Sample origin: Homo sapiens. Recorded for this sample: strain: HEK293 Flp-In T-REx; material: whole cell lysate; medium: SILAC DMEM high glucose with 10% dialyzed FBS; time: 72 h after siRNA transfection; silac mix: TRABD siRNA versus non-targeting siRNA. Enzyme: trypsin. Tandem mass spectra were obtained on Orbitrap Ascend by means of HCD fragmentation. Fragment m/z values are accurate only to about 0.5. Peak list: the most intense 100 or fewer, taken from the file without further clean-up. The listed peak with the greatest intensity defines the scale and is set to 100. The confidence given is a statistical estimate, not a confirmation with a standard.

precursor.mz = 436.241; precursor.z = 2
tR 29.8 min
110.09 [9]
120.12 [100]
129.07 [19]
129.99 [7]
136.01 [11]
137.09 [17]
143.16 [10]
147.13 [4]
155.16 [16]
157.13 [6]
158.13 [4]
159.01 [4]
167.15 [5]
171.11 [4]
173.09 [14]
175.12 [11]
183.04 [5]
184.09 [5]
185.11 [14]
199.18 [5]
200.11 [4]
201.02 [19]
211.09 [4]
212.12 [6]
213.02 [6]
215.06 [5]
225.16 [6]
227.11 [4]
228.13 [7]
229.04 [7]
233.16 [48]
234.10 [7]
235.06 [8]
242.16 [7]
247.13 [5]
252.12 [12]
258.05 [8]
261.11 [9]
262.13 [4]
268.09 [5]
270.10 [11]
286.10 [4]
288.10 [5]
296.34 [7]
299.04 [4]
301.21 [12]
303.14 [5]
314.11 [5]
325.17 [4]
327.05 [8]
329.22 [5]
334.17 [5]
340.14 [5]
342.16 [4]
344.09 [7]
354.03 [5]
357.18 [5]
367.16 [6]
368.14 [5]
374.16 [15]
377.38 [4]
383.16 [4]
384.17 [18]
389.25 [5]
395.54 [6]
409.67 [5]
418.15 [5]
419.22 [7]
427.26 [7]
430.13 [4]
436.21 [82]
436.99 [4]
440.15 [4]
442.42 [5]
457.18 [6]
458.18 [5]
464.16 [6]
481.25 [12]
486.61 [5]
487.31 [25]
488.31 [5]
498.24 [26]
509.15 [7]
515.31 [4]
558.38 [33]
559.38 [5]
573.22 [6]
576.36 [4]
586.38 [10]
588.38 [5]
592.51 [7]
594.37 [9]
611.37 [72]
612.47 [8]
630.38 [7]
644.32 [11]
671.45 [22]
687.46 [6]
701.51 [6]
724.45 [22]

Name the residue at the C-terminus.
Lysine, symbol K.

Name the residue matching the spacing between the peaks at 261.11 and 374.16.
The peaks are 113.05 apart, matching leucine or isoleucine (L/I) with residue mass 113.08.

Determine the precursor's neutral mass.
Subtract 1.00728 from the m/z and multiply the result by 2: 870.467 Da.

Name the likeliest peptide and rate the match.
* FLLNNDK(+8.01) [almost certain, 99%]

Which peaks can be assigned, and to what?
611.37 → y5
233.16 → a2
498.24 → y4
724.45 → y6
384.17 → y3
137.09 → y1-H2O
155.16 → y1
374.16 → b3
481.25 → y4-NH3
252.12 → y2-H2O
270.10 → y2
261.11 → b2
612.47 → y5 13C
367.16 → y3-NH3